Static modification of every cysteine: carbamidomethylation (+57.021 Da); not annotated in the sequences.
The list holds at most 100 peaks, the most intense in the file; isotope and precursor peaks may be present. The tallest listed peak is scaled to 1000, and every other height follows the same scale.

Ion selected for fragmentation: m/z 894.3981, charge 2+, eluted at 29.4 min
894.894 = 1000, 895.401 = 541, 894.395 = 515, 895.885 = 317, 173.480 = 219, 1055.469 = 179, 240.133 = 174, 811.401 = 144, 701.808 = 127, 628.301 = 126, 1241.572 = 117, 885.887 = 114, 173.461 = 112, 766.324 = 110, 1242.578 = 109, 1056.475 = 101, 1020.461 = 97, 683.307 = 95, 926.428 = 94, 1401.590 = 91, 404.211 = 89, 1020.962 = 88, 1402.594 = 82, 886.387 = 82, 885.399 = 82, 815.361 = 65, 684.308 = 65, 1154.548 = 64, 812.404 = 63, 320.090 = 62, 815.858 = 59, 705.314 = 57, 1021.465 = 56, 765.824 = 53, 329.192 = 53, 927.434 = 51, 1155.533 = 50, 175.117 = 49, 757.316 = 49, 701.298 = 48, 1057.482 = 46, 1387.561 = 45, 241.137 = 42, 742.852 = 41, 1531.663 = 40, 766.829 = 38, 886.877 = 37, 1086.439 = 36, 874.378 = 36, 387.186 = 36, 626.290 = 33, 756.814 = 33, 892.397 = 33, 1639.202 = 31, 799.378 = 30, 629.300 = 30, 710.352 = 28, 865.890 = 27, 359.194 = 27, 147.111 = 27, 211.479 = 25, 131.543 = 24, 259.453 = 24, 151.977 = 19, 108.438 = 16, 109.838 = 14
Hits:
1) GTVECSVEDKGNSSYR, 99%
PTMs: only the fixed ones | Molecular formula: C71H114N22O30S | Calculated monoisotopic mass: 1786.7792 Da | Mass error: +1.4 ppm | Bond coverage: 12 of 15 | Observed mass: 1786.782 Da | Residues whose order the peaks leave open: N12-Y15
Peak assignments: 175.12 -> y1 | 626.29 -> y5 | 683.31 -> y6 | 811.40 -> y7 | 926.43 -> y8 | 1055.47 -> y9 | 1154.55 -> y10 | 1241.57 -> y11 | 1401.59 -> y12 | 701.30 -> y12++ | 765.82 -> y13++ | 815.36 -> y14++ | 865.89 -> y15++ | 387.19 -> b4 | 756.81 -> y13-H2O++ | 757.32 -> y13-NH3++ | 240.13 -> b3-H2O | 885.40 -> parent-H2O++ | 885.89 -> parent-NH3++ | 894.40 -> parent++ | 241.14 -> b3-H2O isotope | 684.31 -> y6 isotope | 812.40 -> y7 isotope | 815.86 -> y14++ isotope | 886.39 -> parent-NH3++ isotope | 894.89 -> parent++ isotope | 895.40 -> parent++ 2nd isotope | 927.43 -> y8 isotope | 1056.48 -> y9 isotope | 1057.48 -> y9 2nd isotope | 1242.58 -> y11 isotope | 1402.59 -> y12 isotope

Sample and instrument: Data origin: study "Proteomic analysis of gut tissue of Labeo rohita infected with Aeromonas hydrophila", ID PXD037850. The sample was prepared from Labeo rohita. Sample conditions: material: intestine tissue; treatment: vehicle (PBS injection); time: 48 hours post infection. Proteins were subjected to digestion with trypsin. Instrument and fragmentation method: Orbitrap Fusion, HCD.